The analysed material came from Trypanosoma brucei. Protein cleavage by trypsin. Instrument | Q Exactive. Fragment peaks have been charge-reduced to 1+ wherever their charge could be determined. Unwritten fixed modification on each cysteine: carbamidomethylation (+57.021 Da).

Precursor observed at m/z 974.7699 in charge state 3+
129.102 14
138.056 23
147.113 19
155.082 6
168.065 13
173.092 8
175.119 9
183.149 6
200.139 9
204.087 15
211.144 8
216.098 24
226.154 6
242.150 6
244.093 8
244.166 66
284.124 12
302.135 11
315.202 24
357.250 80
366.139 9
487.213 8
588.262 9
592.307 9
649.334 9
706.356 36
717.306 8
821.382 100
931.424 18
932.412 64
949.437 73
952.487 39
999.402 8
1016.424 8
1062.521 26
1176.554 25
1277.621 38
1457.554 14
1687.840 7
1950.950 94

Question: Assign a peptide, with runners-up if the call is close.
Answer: ATEANTENGGAGGETDAVTNIQN(deam)GGGGYAPK
Confidence: 0.99

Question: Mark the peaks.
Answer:
- y_9, 821.382
- y_10, 949.437
- y_2, 244.166
- y_10-NH3, 932.412
- y_13, 1277.621
- y_8, 706.356
- y_11, 1062.521
- y_12, 1176.554
- internal NT, 216.098
- y_3, 315.202
- y_1, 147.113
- y_1-H2O, 129.102
- b_3-H2O, 284.124
- b_3, 302.135
- y_6, 592.307
- y_7, 649.334
- b_6, 588.262
- b_11-NH3, 999.402
- b_11, 1016.424
- b_5, 487.213
- b_2, 173.092
- b_7, 717.306
- internal EN, 244.093
- b_2-H2O, 155.082
- internal IQ, 242.150
- y_2-H2O, 226.154

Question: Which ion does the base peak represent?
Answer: It is y_9 at m/z 821.382: the last 9 residues (NGGGGYAPK), charge 1+.